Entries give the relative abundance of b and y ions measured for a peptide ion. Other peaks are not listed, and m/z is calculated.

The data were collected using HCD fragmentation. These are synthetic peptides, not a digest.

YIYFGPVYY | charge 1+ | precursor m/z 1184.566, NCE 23
x=277.155 y=5 [b2]
x=345.145 y=19 [y2]
x=440.218 y=16 [b3]
x=541.266 y=99 [y4]
x=587.286 y=10 [b4]
x=598.287 y=94 [y5]
x=644.308 y=18 [b5]
x=741.361 y=7 [b6]
x=745.356 y=79 [y6]
x=840.429 y=90 [b7]
x=908.419 y=66 [y7]
x=1003.492 y=100 [b8]
x=1021.503 y=2 [y8]

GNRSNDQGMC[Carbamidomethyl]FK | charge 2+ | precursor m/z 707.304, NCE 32
x=147.113 y=47 [y1]
x=172.072 y=4 [b2]
x=294.181 y=48 [y2]
x=328.173 y=9 [b3]
x=415.181 y=4 [b8++]
x=454.212 y=44 [y3]
x=480.701 y=4 [b9++]
x=529.248 y=5 [b5]
x=560.717 y=3 [b10++]
x=585.252 y=11 [y4]
x=621.771 y=5 [y10++]
x=642.274 y=22 [y5]
x=644.275 y=100 [b6]
x=770.332 y=25 [y6]
x=772.333 y=24 [b7]
x=829.355 y=31 [b8]
x=885.359 y=5 [y7]
x=960.395 y=62 [b9]
x=1086.434 y=11 [y9]
x=1120.426 y=38 [b10]
x=1267.494 y=17 [b11]

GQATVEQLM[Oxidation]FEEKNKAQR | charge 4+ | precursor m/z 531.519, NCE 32
x=175.119 y=11 [y1]
x=186.087 y=100 [b2]
x=251.658 y=1 [y4++]
x=257.124 y=16 [b3]
x=303.178 y=5 [y2]
x=308.680 y=3 [y5++]
x=358.172 y=5 [b4]
x=372.727 y=8 [y6++]
x=374.215 y=18 [y3]
x=383.872 y=2 [y9+++]
x=432.884 y=4 [y10+++]
x=437.249 y=12 [y7++]
x=457.241 y=2 [b5]
x=470.578 y=7 [y11+++]
x=501.770 y=14 [y8++]
x=502.310 y=6 [y4]
x=513.265 y=4 [y12+++]
x=556.279 y=11 [y13+++]
x=575.304 y=68 [y9++]
x=583.954 y=3 [b15+++]
x=586.283 y=2 [b6]
x=589.302 y=18 [y14+++]
x=616.353 y=17 [y5]
x=622.984 y=8 [y15+++]
x=646.663 y=6 [y16+++]
x=648.822 y=58 [y10++]
x=650.319 y=4 [b17+++]
x=705.364 y=41 [y11++]
x=714.342 y=2 [b7]
x=744.448 y=9 [y6]
x=769.393 y=37 [y12++]
x=833.914 y=75 [y13++]
x=873.490 y=9 [y7]
x=875.427 y=4 [b15++]
x=883.449 y=28 [y14++]
x=933.973 y=2 [y15++]
x=1002.533 y=5 [y8]
x=1149.601 y=7 [y9]
x=1296.636 y=2 [y10]

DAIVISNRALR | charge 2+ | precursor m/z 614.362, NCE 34
x=175.119 y=72 [y1]
x=187.071 y=25 [b2]
x=288.203 y=4 [y2]
x=300.155 y=83 [b3]
x=315.196 y=3 [y5++]
x=358.712 y=4 [y6++]
x=359.240 y=8 [y3]
x=399.224 y=25 [b4]
x=415.254 y=8 [y7++]
x=464.788 y=15 [y8++]
x=512.308 y=2 [b5]
x=515.341 y=1 [y4]
x=521.330 y=12 [y9++]
x=556.849 y=100 [y10++]
x=629.384 y=2 [y5]
x=716.416 y=5 [y6]
x=829.500 y=6 [y7]
x=869.484 y=2 [b8]
x=928.569 y=4 [y8]
x=940.521 y=2 [b9]

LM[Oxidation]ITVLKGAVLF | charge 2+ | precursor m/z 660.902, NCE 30
x=166.086 y=27 [y1]
x=261.127 y=100 [b2]
x=279.170 y=40 [y2]
x=374.211 y=20 [b3]
x=472.286 y=12 [b9++]
x=475.258 y=9 [b4]
x=521.820 y=6 [b10++]
x=574.327 y=13 [b5]
x=578.362 y=3 [b11++]
x=604.360 y=5 [y11++]
x=634.392 y=14 [y6]
x=687.411 y=12 [b6]
x=747.476 y=20 [y7]
x=846.545 y=14 [y8]
x=872.527 y=3 [b8]
x=943.565 y=21 [b9]
x=947.592 y=38 [y9]
x=1042.633 y=37 [b10]
x=1060.677 y=39 [y10]
x=1155.717 y=5 [b11]

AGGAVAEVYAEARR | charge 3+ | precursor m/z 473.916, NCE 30
x=129.066 y=14 [b2]
x=175.119 y=6 [y1]
x=186.087 y=23 [b3]
x=257.124 y=15 [b4]
x=356.193 y=3 [b5]
x=383.204 y=4 [y6++]
x=402.257 y=3 [y3]
x=432.738 y=15 [y7++]
x=497.259 y=23 [y8++]
x=532.778 y=100 [y9++]
x=582.312 y=69 [y10++]
x=602.337 y=3 [y5]
x=617.831 y=15 [y11++]
x=646.341 y=63 [y12++]
x=674.852 y=79 [y13++]
x=765.400 y=3 [y6]
x=864.469 y=3 [y7]